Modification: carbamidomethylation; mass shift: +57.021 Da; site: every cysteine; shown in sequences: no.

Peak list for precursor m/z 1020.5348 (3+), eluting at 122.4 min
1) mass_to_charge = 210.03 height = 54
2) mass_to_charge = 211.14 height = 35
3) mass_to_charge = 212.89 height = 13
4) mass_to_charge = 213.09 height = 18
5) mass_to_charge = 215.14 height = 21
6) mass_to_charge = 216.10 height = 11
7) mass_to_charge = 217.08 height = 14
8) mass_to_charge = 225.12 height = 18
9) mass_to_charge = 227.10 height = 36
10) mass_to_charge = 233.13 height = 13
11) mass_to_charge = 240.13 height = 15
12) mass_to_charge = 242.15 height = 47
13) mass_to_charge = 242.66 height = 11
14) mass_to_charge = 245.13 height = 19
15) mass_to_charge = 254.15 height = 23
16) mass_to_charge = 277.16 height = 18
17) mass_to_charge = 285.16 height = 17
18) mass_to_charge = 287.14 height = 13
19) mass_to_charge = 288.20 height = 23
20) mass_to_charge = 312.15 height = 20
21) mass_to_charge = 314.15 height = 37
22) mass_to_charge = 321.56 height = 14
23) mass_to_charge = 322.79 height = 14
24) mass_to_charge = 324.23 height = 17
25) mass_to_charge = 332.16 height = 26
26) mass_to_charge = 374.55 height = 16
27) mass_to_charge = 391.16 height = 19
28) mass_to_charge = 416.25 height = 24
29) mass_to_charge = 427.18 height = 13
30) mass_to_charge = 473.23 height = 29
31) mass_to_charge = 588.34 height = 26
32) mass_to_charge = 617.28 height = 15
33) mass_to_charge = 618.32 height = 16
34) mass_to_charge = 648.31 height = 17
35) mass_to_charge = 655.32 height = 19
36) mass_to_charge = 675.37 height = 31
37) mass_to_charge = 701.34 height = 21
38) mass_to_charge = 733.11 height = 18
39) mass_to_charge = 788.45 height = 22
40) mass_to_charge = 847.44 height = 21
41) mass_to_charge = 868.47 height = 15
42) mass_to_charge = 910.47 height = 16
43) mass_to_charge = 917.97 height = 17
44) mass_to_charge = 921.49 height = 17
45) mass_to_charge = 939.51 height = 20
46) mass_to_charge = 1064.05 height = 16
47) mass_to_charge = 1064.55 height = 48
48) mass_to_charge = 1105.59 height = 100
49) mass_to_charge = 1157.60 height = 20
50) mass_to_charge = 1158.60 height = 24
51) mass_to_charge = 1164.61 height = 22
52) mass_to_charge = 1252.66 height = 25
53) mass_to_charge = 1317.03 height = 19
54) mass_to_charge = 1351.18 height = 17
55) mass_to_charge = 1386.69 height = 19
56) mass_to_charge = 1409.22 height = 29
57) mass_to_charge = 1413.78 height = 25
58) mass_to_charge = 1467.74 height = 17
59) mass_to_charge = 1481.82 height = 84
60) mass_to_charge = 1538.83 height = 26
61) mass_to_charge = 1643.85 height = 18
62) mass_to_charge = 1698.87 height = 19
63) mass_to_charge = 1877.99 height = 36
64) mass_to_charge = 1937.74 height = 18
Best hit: ISMLATMGYITPEITGKFPGYLSP(ox)SAGLK (0.35)
What each peak is:
  216.10 internal SAG
  242.15 internal AGL
  314.15 b3-H2O
  332.16 b3
  588.34 y6
  618.32 y12-NH3++
  675.37 y7
  788.45 y8
  939.51 y18++
  1105.59 y11
  1252.66 y12
  1538.83 y15
  1877.99 y18

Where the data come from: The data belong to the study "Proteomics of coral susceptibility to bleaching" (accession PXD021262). Experimental condition: organism: Montipora capitata; material: coral tissue and skeletal matrix. Protein cleavage by trypsin. Note that the data were acquired on Q Exactive with HCD fragmentation.